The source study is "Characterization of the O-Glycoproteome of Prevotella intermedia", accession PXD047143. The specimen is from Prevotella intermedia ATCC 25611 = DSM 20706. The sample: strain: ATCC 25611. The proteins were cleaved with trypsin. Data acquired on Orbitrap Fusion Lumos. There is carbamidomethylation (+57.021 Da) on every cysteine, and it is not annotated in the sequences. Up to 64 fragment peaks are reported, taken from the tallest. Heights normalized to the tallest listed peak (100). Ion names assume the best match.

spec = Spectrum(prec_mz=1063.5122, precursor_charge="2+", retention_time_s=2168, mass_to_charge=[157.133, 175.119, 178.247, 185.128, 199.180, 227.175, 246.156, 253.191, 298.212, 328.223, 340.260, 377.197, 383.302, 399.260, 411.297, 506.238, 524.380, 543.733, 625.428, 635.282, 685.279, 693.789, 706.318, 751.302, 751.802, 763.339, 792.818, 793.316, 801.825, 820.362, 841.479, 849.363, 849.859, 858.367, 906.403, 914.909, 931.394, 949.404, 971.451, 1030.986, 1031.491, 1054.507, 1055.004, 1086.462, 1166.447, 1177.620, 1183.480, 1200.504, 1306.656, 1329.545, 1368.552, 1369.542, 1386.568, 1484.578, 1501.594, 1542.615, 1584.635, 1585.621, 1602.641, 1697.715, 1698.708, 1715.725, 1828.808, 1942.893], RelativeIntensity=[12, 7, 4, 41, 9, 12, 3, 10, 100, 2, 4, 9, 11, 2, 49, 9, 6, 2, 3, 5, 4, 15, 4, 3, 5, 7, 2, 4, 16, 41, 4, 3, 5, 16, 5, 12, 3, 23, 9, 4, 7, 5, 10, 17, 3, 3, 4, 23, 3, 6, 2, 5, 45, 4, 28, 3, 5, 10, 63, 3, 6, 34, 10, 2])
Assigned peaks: 157.133 (a2), 175.119 (y1), 185.128 (b2), 199.180 (int II-CO), 227.175 (int II), 246.156 (y2), 298.212 (b3), 328.223 (int IIT), 340.260 (int III), 377.197 (y3), 383.302 (a4), 411.297 (b4), 506.238 (y4), 524.380 (b5), 543.733 (y10²⁺), 625.428 (b6), 635.282 (y5), 685.279 (y13-NH3²⁺), 693.789 (y13²⁺), 706.318 (y6), 751.302 (y14²⁺), 751.802 (y14²⁺ iso1), 763.339 (y7), 792.818 (y15-H2O²⁺), 793.316 (y15-NH3²⁺), 801.825 (y15²⁺), 820.362 (y8), 849.363 (y16-H2O²⁺), 849.859 (y16-NH3²⁺), 858.367 (y16²⁺), 906.403 (y17-NH3²⁺), 914.909 (y17²⁺), 931.394 (y9-H2O), 949.404 (y9), 971.451 (y18²⁺), 1054.507 (parent-H2O²⁺), 1055.004 (parent-NH3²⁺), 1086.462 (y10), 1177.620 (b11), 1183.480 (y11-NH3), 1200.504 (y11), 1306.656 (b12), 1329.545 (y12), 1368.552 (y13-H2O), 1369.542 (y13-NH3), 1386.568 (y13), 1484.578 (y14-NH3), 1501.594 (y14), 1584.635 (y15-H2O), 1585.621 (y15-NH3), 1602.641 (y15), 1697.715 (y16-H2O), 1698.708 (y16-NH3), 1715.725 (y16), 1828.808 (y17)
Top candidate: AIIIITDGENHEGGAEEMAR (very strong, 99%)
Calculated monoisotopic mass: 2125.0110 Da | Error: -0.5 ppm | Bonds covered: 18 of 19 | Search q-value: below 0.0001 | Neutral mass: 2125.010 Da | Order not fixed by the main ion series: A1-I2